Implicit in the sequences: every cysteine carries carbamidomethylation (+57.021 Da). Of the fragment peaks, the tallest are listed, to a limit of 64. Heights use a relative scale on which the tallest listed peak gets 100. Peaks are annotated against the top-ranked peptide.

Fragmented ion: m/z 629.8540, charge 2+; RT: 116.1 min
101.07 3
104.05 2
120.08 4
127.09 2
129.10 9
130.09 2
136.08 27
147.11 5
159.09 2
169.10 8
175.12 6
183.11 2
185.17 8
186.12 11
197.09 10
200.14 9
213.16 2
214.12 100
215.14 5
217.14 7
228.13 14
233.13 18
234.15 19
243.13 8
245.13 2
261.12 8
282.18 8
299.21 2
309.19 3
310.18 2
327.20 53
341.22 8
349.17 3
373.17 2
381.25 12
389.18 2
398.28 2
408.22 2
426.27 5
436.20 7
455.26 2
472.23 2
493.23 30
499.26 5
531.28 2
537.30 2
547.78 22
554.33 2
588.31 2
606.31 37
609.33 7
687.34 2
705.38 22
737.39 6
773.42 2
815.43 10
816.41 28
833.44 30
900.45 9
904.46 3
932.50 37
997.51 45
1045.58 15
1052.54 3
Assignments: 147.11 (y1 +K), 234.15 (y2 +S), 349.17 (y3 +D), 436.20 (y4 +S), 493.23 (y5 +G), 606.31 (y6 +L), 705.38 (y7 +V), 833.44 (y8 +Q), 932.50 (y9 +V), 1045.58 (y10 +L), 214.12 (b2 +VN), 327.20 (b3 +L), 426.27 (b4 +V), 554.33 (b5 +Q), 129.10 (y1-H2O), 130.09 (y1-NH3), 815.43 (y8-H2O), 816.41 (y8-NH3), 408.22 (y8-H2O++), 197.09 (b2-NH3), 309.19 (b3-H2O), 310.18 (b3-NH3), 537.30 (b5-NH3), 186.12 (a2), 299.21 (a3), 185.17 (LV-CO internal), 200.14 (NL-CO internal), 213.16 (LV internal), 228.13 (NL internal), 341.22 (LVQ internal), 373.17 (LGSD internal), 455.26 (NLVQ internal), 101.07 (Q immonium)
What it could be:
  VNLVQVLGSDSK (very strong, 99%)
Calculated mass: 1257.6929 Da | Precursor error: +0.5 ppm | Matched intensity: 68% | Bonds covered: 10 of 11 | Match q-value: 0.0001 | Precursor neutral mass: 1257.693 Da

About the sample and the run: Cleaved with trypsin. Which instrument? Q Exactive.